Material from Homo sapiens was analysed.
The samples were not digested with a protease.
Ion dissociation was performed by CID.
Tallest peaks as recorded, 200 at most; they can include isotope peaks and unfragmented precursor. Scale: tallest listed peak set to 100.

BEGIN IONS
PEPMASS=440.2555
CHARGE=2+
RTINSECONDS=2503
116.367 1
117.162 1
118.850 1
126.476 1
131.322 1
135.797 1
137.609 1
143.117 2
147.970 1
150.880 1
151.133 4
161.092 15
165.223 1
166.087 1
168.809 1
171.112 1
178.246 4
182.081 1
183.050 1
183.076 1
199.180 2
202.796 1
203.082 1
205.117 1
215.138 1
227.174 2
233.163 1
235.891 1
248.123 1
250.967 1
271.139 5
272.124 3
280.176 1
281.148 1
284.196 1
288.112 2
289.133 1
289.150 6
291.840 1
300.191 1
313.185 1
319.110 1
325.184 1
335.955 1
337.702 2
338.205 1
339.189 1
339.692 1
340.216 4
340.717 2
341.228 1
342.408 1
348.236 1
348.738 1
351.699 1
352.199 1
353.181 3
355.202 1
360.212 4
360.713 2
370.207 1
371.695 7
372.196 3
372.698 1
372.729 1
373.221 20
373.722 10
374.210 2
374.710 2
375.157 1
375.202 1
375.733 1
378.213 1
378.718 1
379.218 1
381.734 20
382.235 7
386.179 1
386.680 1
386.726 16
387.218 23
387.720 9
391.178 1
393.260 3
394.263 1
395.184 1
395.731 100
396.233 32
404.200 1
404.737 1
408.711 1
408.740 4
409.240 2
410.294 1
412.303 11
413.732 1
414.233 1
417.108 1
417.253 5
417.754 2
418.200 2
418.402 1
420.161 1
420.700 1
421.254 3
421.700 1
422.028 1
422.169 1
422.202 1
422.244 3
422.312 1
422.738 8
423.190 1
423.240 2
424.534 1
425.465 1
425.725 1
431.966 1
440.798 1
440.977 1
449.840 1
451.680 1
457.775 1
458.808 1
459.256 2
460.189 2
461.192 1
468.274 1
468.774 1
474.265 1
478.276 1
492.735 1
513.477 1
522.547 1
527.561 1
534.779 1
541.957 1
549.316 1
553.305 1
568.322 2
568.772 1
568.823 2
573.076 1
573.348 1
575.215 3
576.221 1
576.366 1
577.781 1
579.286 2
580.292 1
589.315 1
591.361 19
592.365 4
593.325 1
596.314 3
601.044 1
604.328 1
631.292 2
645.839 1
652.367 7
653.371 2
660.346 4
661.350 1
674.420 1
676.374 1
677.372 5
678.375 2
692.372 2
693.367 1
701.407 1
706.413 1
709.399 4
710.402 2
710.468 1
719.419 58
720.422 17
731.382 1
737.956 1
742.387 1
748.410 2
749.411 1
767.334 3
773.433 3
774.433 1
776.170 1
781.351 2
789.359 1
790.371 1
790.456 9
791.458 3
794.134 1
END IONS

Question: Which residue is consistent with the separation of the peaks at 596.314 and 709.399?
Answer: The interval measures 113.085 and matches leucine or isoleucine (L/I), residue mass 113.084.

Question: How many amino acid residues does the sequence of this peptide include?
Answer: Residue count: 9.

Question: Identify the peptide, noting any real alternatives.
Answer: GLLHGLQAA
P(correct): 99%

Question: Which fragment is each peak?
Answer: 143.12 a2+ | 161.09 y2+ | 171.11 b2+ | 199.18 internal-LL-CO | 227.17 internal-LL | 271.14 y3-H2O+ | 272.12 y3-NH3+ | 284.20 b3+ | 289.15 y3+ | 313.19 internal-LQA | 351.70 b7-NH3++ | 352.20 b7-NH3++ isotope | 355.20 y7++ | 360.21 b7++ | 360.71 b7++ isotope | 370.21 internal-GLQA | 386.73 b8-H2O++ | 387.22 b8-NH3++ | 387.72 b8-NH3++ isotope | 393.26 a4+ | 394.26 a4+ isotope | 395.73 b8++ | 396.23 b8++ isotope | 421.25 b4+ | 459.26 y5+ | 478.28 b5+ | 573.35 b6-H2O+ | 579.29 y6-NH3+ | 580.29 y6-NH3+ isotope | 591.36 b6+ | 592.37 b6+ isotope | 596.31 y6+ | 692.37 y7-NH3+ | 701.41 b7-H2O+ | 709.40 y7+ | 710.40 y7+ isotope | 719.42 b7+ | 720.42 b7+ isotope | 773.43 b8-NH3+ | 774.43 b8-NH3+ isotope | 790.46 b8+ | 791.46 b8+ isotope

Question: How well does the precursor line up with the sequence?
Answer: Theory gives m/z 440.2560; the error is then -1.1 ppm.

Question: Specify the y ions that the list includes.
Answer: y2, y3, y5, y6 and y7.

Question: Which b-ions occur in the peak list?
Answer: b2, b3, b4, b5, b6, b7 and b8.

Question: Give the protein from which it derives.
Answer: Rho guanine nucleotide exchange factor 2 (ARHGEF2, Q92974), residues 747 to 755.